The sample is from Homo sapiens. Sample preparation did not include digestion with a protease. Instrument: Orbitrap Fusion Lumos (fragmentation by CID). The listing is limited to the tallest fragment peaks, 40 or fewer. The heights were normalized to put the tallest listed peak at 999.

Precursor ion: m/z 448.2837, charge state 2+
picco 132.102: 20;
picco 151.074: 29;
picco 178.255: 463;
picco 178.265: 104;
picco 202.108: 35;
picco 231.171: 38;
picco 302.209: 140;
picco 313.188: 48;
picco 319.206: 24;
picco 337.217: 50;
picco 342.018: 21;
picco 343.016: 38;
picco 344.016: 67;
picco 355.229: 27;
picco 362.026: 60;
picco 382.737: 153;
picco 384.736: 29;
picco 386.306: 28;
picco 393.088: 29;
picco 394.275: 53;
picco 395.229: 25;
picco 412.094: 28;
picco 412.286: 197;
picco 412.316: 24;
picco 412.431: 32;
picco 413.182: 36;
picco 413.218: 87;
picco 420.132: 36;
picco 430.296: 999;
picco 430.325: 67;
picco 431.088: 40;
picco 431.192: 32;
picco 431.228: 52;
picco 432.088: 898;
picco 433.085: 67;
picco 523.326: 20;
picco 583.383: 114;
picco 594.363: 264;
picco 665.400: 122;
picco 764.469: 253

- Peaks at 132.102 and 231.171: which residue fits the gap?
  They sit 99.069 apart, and that matches valine (V) (residue mass 99.068).

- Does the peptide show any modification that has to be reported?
  Modifications to report: none.

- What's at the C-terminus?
  L/I (leucine or isoleucine).

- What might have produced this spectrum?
  AQIPLAAVI
Posterior probability: 0.99

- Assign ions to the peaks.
  y1: 132.102
y2: 231.171
y3: 302.209
b3: 313.188
b5: 523.326
y6: 583.383
b6: 594.363
b7: 665.400
b8: 764.469

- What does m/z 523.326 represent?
  The annotation at m/z 523.326 is b5, which stands for the first 5 residues (AQIPL), charge 1+.